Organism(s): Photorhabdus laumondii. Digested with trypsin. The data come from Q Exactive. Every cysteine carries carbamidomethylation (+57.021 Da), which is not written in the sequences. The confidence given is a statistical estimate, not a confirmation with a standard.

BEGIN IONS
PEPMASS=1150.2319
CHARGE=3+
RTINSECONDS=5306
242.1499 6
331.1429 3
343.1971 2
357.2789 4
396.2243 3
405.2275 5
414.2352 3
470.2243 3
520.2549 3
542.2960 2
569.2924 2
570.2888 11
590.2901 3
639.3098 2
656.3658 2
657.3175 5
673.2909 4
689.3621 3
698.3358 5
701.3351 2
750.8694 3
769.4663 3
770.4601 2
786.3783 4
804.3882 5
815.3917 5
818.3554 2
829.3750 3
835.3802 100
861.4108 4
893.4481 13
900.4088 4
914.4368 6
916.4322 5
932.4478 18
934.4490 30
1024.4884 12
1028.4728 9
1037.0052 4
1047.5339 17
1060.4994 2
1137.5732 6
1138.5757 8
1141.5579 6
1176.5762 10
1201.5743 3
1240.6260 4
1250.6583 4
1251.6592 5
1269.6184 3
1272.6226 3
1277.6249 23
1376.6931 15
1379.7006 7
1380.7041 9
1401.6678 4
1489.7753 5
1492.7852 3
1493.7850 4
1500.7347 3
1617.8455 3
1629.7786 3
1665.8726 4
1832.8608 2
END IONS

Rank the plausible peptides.
AAEQGLSFGAPTAAEVEMAQLVTELVPSMDMVR
Conf.: secure, 99%

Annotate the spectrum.
242.1499 (int(QL)) | 331.1429 (int(MAQ)) | 405.2275 (y3) | 470.2243 (int(PTAAE)) | 520.2549 (y4) | 542.2960 (a6) | 569.2924 (int(PTAAEV)) | 570.2888 (b6) | 639.3098 (y11(2+)) | 657.3175 (b7) | 786.3783 (b8-H2O) | 804.3882 (b8) | 818.3554 (y7-NH3) | 835.3802 (y7) | 861.4108 (b9) | 914.4368 (b10-H2O) | 916.4322 (y8-H2O) | 932.4478 (b10) | 934.4490 (y8) | 1047.5339 (y9) | 1176.5762 (y10) | 1272.6226 (b14) | 1277.6249 (y11) | 1376.6931 (y12) | 1401.6678 (b15) | 1489.7753 (y13) | 1500.7347 (b16) | 1617.8455 (y14) | 1629.7786 (b17)

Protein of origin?
Glutamate-1-semialdehyde 2,1-aminomutase (hemL, Q7N845), residues 78 to 110.